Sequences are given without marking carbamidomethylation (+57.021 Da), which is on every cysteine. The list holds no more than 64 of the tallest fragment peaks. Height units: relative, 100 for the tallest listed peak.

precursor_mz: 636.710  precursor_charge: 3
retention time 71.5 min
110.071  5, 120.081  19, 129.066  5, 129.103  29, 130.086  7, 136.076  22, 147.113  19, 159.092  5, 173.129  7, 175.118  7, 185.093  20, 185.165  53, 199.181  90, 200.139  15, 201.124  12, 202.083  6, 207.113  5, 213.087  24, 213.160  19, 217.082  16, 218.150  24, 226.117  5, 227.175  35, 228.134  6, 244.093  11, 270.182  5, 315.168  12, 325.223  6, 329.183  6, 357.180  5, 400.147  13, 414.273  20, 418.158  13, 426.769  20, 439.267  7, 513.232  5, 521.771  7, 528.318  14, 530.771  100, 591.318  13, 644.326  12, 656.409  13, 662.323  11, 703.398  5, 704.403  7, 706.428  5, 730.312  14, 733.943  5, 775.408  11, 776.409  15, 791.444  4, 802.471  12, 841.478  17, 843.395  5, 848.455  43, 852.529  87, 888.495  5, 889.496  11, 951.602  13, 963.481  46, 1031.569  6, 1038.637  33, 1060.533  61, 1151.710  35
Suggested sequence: ILSESNILSVPVKNPVAK
Probability: 99%
Also possible: nothing close
PTMs: none
Formula: C86H150N22O26
Calculated mass: 1907.1092 Da
Share of listed intensity explained: 45%
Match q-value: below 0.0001
Species: Solanum lycopersicum
Observed mass: 1907.108 Da
Annotated peaks: y1-H2O (129.103); y1-NH3 (130.086); y1 (147.113); a2 (199.181); y2-H2O (200.139); y2-NH3 (201.124); y2 (218.150); b2 (227.175); int SNI (315.168); int PVK (325.223); y4 (414.273); int SESN (418.158); y8 2+ (426.769); int PVKN (439.267); y5 (528.318); b6 (644.326); y6 (656.409); y16 2+ (841.478); y8 (852.529); y9 (951.602); y10 (1038.637); y11 (1151.710)
Probably co-isolated: VLPDGSLMEIAK, 2+, precursor 636.85. Ions: b2 (213.160); y5 (591.318); y6 (704.403); y8 (848.455); y9 (963.481); y10 (1060.533)

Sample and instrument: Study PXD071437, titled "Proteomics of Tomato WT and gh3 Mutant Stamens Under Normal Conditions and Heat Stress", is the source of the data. Organism: Solanum lycopersicum. Conditions of this sample: strain: Micro-Tom; material: stamens from 10 mm floral buds. The proteins underwent trypsin digestion. MS used: Q Exactive.